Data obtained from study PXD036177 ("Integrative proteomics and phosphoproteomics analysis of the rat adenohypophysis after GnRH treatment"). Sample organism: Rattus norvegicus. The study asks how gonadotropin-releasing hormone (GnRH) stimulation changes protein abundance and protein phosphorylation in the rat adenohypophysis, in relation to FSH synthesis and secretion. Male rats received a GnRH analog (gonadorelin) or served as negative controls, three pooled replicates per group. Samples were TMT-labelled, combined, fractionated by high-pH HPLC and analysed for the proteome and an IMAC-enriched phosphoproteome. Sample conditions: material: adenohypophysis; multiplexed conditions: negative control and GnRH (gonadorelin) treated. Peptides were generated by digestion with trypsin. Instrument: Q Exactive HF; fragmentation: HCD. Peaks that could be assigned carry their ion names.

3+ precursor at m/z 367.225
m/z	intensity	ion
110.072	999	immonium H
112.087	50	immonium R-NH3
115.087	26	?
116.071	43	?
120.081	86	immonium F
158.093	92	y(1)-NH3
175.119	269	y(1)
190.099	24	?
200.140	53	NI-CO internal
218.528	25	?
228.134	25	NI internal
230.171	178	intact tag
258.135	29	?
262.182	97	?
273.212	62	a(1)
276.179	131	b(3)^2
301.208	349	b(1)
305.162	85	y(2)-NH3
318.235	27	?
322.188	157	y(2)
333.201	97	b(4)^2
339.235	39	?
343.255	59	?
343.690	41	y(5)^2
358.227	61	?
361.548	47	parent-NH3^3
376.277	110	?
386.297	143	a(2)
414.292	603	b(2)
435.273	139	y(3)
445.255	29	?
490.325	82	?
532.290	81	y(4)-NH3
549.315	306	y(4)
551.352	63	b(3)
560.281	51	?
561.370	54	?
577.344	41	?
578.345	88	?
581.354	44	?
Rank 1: (tmt)-AIHNIFR, probability 0.99
Mods: a TMT 6/10/11-plex tag on the N-terminus | Calculated monoisotopic mass: 1098.6501 Da | Bond coverage: 6 of 6 | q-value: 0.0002 | Stretches of unproven order: none